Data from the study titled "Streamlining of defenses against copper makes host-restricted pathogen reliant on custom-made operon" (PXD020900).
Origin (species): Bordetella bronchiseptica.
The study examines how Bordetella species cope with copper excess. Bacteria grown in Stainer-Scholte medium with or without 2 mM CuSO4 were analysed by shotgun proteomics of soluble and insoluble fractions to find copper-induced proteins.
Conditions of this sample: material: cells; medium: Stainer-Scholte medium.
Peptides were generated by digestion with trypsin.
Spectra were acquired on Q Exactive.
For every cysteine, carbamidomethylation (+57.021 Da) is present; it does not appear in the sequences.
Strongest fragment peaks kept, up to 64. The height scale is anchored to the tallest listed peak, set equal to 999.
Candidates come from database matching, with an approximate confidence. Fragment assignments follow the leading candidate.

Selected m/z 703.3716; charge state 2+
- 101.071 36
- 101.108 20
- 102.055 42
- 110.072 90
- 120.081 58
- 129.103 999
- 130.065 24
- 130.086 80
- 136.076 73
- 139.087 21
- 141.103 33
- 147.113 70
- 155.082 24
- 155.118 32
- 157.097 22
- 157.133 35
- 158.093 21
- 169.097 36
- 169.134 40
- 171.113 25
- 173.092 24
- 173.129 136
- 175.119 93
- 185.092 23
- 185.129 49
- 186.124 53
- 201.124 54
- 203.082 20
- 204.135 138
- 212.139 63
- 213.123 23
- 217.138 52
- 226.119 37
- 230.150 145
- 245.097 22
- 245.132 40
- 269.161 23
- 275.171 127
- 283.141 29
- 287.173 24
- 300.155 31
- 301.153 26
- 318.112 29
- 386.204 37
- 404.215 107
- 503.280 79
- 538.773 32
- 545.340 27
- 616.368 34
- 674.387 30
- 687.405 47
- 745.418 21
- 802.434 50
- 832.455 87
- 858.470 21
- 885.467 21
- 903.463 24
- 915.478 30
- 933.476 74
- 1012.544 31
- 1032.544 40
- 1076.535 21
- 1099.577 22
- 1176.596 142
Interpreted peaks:
147.11 y(1)
204.14 y(2)
275.17 y(3)
404.22 y(4)
503.28 y(5)
616.37 y(6)
687.41 y(7)
802.43 y(8)
933.48 y(9)
1032.54 y(10)
1176.60 y(12)
230.15 b(2)
287.17 b(3)
903.46 b(9)
129.10 y(1)-H2O
130.09 y(1)-NH3
186.12 y(2)-H2O
386.20 y(4)-H2O
212.14 b(2)-H2O
213.12 b(2)-NH3
269.16 b(3)-H2O
300.16 int. DAL
318.11 int. MDA
101.11 imm(K)
102.06 imm(E)
Suggested sequence: TKGSVMDALVEAGK
How sure: 99%
Modified residues: none
Chemical formula: C59H104N16O21S
Theoretical neutral mass: 1404.7283 Da
Precursor error: +0.3 ppm
Explained intensity: 62%
Bond coverage: 12 of 13
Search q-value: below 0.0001
Protein match: Trigger factor (tig, Q7WK84)
Protein's organism: Bordetella bronchiseptica
Neutral mass: 1404.729 Da
Residues whose order the peaks leave open: T1-K2
Further peaks fit a co-eluting peptide: LMSPM[+15.9949]SAEATVVR/2 at m/z 704.35, with y(1) 175.12, b(2) 245.13, y(5) 545.34, y(6) 674.39, y(7) 745.42, y(8) 832.46